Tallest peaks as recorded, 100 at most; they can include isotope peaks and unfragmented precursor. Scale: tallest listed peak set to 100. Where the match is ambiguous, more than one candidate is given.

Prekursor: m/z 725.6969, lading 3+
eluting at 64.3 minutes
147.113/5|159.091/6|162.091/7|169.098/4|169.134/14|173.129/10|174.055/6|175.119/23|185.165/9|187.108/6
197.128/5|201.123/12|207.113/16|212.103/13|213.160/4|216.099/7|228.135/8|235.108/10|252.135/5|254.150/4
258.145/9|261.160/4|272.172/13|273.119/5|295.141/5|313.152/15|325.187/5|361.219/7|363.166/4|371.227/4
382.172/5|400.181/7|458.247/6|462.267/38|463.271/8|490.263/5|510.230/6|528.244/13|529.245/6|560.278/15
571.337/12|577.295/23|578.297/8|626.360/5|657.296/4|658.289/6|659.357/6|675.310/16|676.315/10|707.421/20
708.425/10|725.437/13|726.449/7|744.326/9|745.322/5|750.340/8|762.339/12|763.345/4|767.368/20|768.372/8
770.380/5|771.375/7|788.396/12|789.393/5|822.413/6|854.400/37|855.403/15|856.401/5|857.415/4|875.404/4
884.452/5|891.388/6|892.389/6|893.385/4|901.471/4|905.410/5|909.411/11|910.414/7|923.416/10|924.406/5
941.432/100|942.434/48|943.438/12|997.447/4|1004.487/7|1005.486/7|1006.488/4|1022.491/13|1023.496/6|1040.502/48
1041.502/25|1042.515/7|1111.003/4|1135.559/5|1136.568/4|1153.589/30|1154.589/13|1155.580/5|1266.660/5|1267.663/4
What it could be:
1. FSPNTSQFLLVSSW(+3.99)DTSVR (90%)
Mods: oxidation to kynurenine on W14; Calculated mass: 2174.0644 Da; Precursor mass error: +2.1 ppm; Matched intensity: 70%; Backbone bonds with an ion: 12 of 18; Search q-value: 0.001; Protein: Mitotic checkpoint protein BUB3 (BUB3, O43684); Neutral mass: 2174.069 Da; Residues the ladder does not order: F1-S2, P3-Q7, S17-V18
Ions assigned: 159.09 [W immonium], 169.10 [internal VS-H2O], 175.12 [y1], 185.17 [internal LV-CO], 187.11 [internal VS], 207.11 [a2], 212.10 [internal PN], 213.16 [internal LV], 216.10 [internal NT], 235.11 [b2], 261.16 [internal FL], 295.14 [internal PNT-H2O], 313.15 [internal PNT], 361.22 [y3], 363.17 [internal SQF], 400.18 [internal SPNT], 462.27 [y4], 463.27 [y4 iso1], 528.24 [internal PNTSQ], 529.25 [internal PNTSQ iso1], 577.30 [y5], 578.30 [y5 iso1], 675.31 [internal PNTSQF], 676.32 [internal PNTSQF iso1], 744.33 [b7-H2O], 745.32 [b7-H2O iso1], 750.34 [y6-NH3], 762.34 [b7], 763.35 [b7 iso1], 767.37 [y6], 768.37 [y6 iso1], 854.40 [y7], 855.40 [y7 iso1], 856.40 [y7 iso2], 891.39 [b8-H2O], 892.39 [b8-NH3], 893.39 [b8-NH3 iso1], 909.41 [b8], 910.41 [b8 iso1], 923.42 [y8-H2O], 924.41 [y8-NH3], 941.43 [y8], 942.43 [y8 iso1], 943.44 [y8 iso2], 1004.49 [b9-H2O], 1005.49 [b9-H2O iso1], 1006.49 [b9-H2O iso2], 1022.49 [b9], 1023.50 [b9 iso1], 1040.50 [y9], 1041.50 [y9 iso1], 1153.59 [y10], 1154.59 [y10 iso1], 1266.66 [y11], 1267.66 [y11 iso1]

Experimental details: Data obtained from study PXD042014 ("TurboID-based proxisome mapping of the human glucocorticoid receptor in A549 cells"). Material from Homo sapiens was analysed. Protein digestion was performed with trypsin. The measurements used Q Exactive HF as the mass spectrometer and HCD for fragmentation.